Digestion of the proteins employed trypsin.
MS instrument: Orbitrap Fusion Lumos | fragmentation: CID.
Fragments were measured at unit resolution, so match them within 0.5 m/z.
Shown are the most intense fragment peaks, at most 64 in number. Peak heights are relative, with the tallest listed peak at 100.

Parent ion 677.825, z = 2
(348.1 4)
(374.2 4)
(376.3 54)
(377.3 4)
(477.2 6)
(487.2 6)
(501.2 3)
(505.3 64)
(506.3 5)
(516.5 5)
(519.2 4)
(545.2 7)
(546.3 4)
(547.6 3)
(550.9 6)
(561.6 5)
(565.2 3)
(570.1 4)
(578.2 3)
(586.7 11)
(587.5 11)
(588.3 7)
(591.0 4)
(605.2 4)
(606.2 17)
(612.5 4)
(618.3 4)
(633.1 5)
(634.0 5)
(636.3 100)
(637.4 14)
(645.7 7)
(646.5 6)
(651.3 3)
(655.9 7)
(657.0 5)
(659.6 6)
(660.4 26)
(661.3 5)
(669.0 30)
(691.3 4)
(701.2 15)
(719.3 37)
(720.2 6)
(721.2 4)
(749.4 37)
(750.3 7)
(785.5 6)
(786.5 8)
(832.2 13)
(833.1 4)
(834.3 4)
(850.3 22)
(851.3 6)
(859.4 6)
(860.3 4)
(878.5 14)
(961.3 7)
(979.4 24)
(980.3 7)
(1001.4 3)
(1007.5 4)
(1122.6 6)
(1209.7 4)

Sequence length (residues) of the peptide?
Residue count: 9.

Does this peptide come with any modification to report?
Yes. Present: a TMT 6/10/11-plex tag on K9.

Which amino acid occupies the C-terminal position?
Lysine, written K.

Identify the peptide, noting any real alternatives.
MTDEEIMEK(+229.16)
Probability correct: 0.99

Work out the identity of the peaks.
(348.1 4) b3
(374.2 4) ?
(376.3 54) y1
(377.3 4) y1 13C
(477.2 6) b4
(487.2 6) y2-H2O
(501.2 3) ?
(505.3 64) y2
(506.3 5) y2 13C
(516.5 5) ?
(519.2 4) ?
(545.2 7) ?
(546.3 4) ?
(547.6 3) ?
(550.9 6) ?
(561.6 5) ?
(565.2 3) ?
(570.1 4) ?
(578.2 3) a5
(586.7 11) ?
(587.5 11) ?
(588.3 7) ?
(591.0 4) ?
(605.2 4) ?
(606.2 17) b5
(612.5 4) ?
(618.3 4) y3-H2O
(633.1 5) ?
(634.0 5) ?
(636.3 100) y3
(637.4 14) y3 13C
(645.7 7) ?
(646.5 6) ?
(651.3 3) ?
(655.9 7) ?
(657.0 5) ?
(659.6 6) ?
(660.4 26) ?
(661.3 5) ?
(669.0 30) p-H2O++
(691.3 4) a6
(701.2 15) b6-H2O
(719.3 37) b6
(720.2 6) b6 13C
(721.2 4) ?
(749.4 37) y4
(750.3 7) y4 13C
(785.5 6) ?
(786.5 8) ?
(832.2 13) b7-H2O
(833.1 4) b7-H2O 13C
(834.3 4) ?
(850.3 22) b7
(851.3 6) b7 13C
(859.4 6) ?
(860.3 4) ?
(878.5 14) y5
(961.3 7) b8-H2O
(979.4 24) b8
(980.3 7) b8 13C
(1001.4 3) ?
(1007.5 4) y6
(1122.6 6) y7
(1209.7 4) ?

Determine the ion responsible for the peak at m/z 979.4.
m/z 979.4 is assigned as b8, that is, the first 8 residues (MTDEEIME), charge 1+.

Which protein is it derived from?
Serine/threonine-protein kinase PAK 2 (PAK2, Q13177), residues 227 to 235.

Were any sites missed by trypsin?
Zero missed sites.